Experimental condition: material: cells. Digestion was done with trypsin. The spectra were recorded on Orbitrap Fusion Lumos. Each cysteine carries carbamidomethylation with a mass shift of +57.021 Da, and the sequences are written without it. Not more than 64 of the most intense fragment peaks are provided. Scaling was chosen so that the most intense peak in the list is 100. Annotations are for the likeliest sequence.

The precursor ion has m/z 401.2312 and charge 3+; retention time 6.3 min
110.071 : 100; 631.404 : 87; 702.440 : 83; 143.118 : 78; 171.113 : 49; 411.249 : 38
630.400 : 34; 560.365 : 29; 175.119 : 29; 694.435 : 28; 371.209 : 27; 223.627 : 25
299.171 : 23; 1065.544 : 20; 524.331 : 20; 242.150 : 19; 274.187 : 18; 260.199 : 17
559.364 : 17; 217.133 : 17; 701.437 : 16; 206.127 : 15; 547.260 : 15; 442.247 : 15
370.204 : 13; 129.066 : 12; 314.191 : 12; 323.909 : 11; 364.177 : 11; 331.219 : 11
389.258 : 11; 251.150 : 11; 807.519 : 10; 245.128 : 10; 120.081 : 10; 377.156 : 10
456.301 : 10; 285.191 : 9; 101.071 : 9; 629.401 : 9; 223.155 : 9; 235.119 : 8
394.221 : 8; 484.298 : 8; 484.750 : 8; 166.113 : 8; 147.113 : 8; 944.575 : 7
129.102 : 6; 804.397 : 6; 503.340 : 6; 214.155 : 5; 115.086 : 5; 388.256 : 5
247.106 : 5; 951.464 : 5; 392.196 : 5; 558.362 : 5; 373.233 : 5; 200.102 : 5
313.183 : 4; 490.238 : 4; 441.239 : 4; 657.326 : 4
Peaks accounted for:
y(1) 175.119
y(2) 274.187
y(3) 411.249
y(3) 2+ 206.127
y(4) 524.331
y(6) 694.435
y(7) 807.519
y(8) 944.575
y(3)-NH3 394.221
b(3)-H2O 377.156
b(4)-H2O 490.238
b(5)-H2O 547.260
Q immonium 101.071
H immonium 110.071
First choice: EQHLGLLHVR (confidence 0.99)
Mods: none; Calculated mass: 1200.6727 Da; Mass error: -0.8 ppm; Explained intensity: 28%; Backbone bonds with an ion: 7 of 9; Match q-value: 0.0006